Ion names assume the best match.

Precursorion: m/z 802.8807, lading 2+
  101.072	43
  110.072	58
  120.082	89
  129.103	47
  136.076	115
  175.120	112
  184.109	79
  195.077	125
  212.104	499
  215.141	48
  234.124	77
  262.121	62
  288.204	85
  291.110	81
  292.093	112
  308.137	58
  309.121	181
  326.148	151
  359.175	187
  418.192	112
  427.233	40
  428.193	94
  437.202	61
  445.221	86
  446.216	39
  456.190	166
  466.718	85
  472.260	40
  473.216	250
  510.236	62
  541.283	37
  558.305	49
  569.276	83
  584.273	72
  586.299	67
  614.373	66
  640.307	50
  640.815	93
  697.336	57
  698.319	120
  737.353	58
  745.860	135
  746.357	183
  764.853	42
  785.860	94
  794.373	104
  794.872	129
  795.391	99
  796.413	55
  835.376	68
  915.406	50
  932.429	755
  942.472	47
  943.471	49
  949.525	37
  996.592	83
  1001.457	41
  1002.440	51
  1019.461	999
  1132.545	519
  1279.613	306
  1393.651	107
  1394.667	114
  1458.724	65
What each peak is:
110.072: Imm-H
120.082: Imm-F
175.120: y1
184.109: a2
195.077: b2-NH3
212.104: b2
234.124: int(NF-CO)
262.121: int(NF)
308.137: b3-H2O
309.121: b3-NH3
326.148: b3
359.175: int(PNF)
418.192: y6²⁺
437.202: y3
445.221: b8-H2O²⁺
456.190: b4-NH3
466.718: y7²⁺
472.260: int(PNFI)
473.216: b4
510.236: y8²⁺
558.305: a5
569.276: b5-NH3
584.273: y4
586.299: b5
640.307: y10²⁺
697.336: y11²⁺
698.319: y5
737.353: y12-NH3²⁺
745.860: y12²⁺
746.357: y12²⁺ M+1
794.373: precursor-NH3²⁺
794.872: precursor-NH3²⁺ M+1
835.376: y6
915.406: y7-NH3
932.429: y7
1001.457: y8-H2O
1002.440: y8-NH3
1019.461: y8
1132.545: y9
1279.613: y10
1393.651: y11
Shortlist: {"NPNFISPHNFMMR": "99%"}
Mods: none; Monoisotopic mass: 1603.7388 Da; Intensity explained: 80%; Cleavages seen: 11 of 12; Observed mass: 1603.747 Da

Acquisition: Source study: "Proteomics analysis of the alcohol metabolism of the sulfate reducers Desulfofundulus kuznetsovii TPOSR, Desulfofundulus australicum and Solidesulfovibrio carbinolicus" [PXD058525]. Sample details: material: cells; genotype: wild type; treatment: electron donor: ethanol; dose: 20 mM; medium: sulfate basal medium with cobalt and vitamin B12; time: mid-exponential phase. Protease: trypsin. The instrument was Orbitrap Exploris 480, and the fragmentation method was HCD.